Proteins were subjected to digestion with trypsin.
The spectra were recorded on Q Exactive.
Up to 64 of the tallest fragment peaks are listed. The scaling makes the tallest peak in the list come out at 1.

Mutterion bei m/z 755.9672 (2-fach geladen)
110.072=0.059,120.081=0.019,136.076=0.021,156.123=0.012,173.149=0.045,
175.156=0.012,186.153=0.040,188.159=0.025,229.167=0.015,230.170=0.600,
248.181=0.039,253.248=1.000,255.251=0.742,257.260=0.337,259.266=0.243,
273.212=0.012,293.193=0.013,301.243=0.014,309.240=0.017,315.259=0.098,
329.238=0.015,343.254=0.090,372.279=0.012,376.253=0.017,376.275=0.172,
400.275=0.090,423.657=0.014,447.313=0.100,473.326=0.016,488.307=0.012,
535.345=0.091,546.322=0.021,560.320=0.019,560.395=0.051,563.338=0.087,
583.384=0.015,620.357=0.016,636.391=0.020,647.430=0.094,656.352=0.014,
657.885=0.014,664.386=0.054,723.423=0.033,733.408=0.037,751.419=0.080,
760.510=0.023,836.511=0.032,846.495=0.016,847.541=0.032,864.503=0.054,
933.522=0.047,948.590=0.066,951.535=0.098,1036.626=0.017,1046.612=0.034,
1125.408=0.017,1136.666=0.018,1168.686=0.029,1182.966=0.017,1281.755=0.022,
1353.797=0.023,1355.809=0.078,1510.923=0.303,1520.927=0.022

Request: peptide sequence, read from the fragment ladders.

Precursor: m/z 755.9672; charge: 2+; neutral mass: 1509.920 Da.

y ladder as read from the C-terminus, with water plus a proton (19.018) as the base:
y1 376.275: +357.257 = K(+229.16)
y2 447.313: +71.038 = A
y3 560.395: +113.082 = L/I
y4 647.430: +87.035 = S
y5 760.510: +113.080 = L/I
y6 847.541: +87.031 = S
y7 948.590: +101.049 = T
y9 1168.686: +220.096 = a gap that may be G + Y (this step gives no order)
Taking the last y ion from MH+ leaves 342.24 = L/I with the terminal +229.16

b ions, from the N-terminus, starting at a proton (1.007):
b1 343.254: +342.247 = L/I with the terminal +229.16
b2 400.275: +57.021 = G
b3 563.338: +163.063 = Y
b4 664.386: +101.048 = T
b5 751.419: +87.033 = S
b6 864.503: +113.084 = L/I
b7 951.535: +87.032 = S
Subtract the last b ion from the whole peptide (MH+, less water): 541.38 = a gap, not read here

It matches [TMT6plex]-LGYTSLSLAK[TMT6plex], which is 1509.917 Da by calculation. Telling L from I takes more than these masses.

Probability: 99%
Marked peaks: 136.076 (Y immonium); 230.170 (tag ion); 315.259 (a1); 343.254 (b1); 372.279 (a2); 376.275 (y1); 400.275 (b2); 447.313 (y2); 535.345 (a3); 560.395 (y3); 563.338 (b3); 636.391 (a4); 647.430 (y4); 664.386 (b4); 723.423 (a5); 733.408 (b5-18); 751.419 (b5); 760.510 (y5); 836.511 (a6); 846.495 (b6-18); 847.541 (y6); 864.503 (b6); 933.522 (b7-18); 948.590 (y7); 951.535 (b7); 1046.612 (b8-18); 1168.686 (y9); 1510.923 (precursor)